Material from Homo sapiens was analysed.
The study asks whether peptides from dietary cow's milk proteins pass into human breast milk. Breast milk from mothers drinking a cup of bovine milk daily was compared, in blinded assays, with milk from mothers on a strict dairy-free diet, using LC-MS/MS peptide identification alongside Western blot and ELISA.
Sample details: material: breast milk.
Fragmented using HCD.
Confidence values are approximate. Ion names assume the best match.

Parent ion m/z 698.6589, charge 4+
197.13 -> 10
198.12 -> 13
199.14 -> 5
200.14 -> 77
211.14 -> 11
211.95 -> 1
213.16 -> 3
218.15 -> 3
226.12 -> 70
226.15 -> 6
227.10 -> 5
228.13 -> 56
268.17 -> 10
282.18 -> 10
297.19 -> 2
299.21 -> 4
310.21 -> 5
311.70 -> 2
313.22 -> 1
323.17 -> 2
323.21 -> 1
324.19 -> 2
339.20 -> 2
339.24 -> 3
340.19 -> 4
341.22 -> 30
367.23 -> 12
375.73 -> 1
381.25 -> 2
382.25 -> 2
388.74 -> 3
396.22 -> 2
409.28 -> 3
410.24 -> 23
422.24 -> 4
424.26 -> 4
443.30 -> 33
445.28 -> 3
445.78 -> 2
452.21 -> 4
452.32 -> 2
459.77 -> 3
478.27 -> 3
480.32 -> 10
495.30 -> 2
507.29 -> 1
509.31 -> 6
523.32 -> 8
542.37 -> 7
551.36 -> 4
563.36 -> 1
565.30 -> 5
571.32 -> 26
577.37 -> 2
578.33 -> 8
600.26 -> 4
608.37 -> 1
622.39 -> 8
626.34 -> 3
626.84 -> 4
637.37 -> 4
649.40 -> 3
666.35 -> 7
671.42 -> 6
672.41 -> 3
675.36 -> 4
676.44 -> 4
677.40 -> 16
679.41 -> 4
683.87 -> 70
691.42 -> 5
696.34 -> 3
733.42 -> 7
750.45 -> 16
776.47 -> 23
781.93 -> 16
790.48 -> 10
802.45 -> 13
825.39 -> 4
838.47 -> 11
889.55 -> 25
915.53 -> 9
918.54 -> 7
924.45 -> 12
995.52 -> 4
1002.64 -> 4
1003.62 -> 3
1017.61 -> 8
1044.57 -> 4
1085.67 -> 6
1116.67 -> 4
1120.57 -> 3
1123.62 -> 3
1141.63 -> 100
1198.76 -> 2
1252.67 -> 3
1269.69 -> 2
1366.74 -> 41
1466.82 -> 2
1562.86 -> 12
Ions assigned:
1141.63 → y10
200.14 → a2
226.12 → internal-QP
683.87 → y12++
228.13 → b2
1366.74 → y12
443.30 → y4
341.22 → b3
571.32 → y10++
410.24 → internal-PLAQ
781.93 → y14++
750.45 → b7
198.12 → internal-QP-CO
802.45 → y7
367.23 → internal-PAVV
1562.86 → y14
211.14 → internal-LP
838.47 → y15++
268.17 → internal-PAV
197.13 → internal-PV
282.18 → internal-PLA
480.32 → internal-PAVVL
915.53 → y8
578.33 → internal-PLAQPA
1017.61 → b10
622.39 → b6
542.37 → y5
733.42 → y13++
918.54 → b9
227.10 → internal-PE
310.21 → internal-VLP
199.14 → internal-VV
565.30 → internal-PQPEI
422.24 → internal-PVPQ
626.84 → y11-NH3++
551.36 → b5
452.21 → internal-PQPE
1116.67 → b11
675.36 → y12-NH3++
340.19 → internal-PEI
1044.57 → y9
626.34 → y11-H2O++
213.16 → internal-VL
696.34 → internal-PQPEIM
218.15 → y2
1252.67 → y11-NH3
1123.62 → y10-H2O
409.28 → internal-VVLP
1269.69 → y11
324.19 → b3-NH3
577.37 → internal-PAVVLP
323.17 → internal-PQP
323.21 → b3-H2O
313.22 → a3
Peptide matches:
1) NILPLAQPAVVLPVPQPEIMEVPKAK, probability 0.99
Modified residues: none | Error: -0.6 ppm | Cleavages seen: 19 of 25 | Protein: Beta-casein (CSN2, P05814) | Location: 80-105 | Species: Homo sapiens | Observed mass: 2790.606 Da | Order not fixed by the main ion series: N1-I2, P4-L5, P8-A9, M20-E21, P23-K24, A25-K26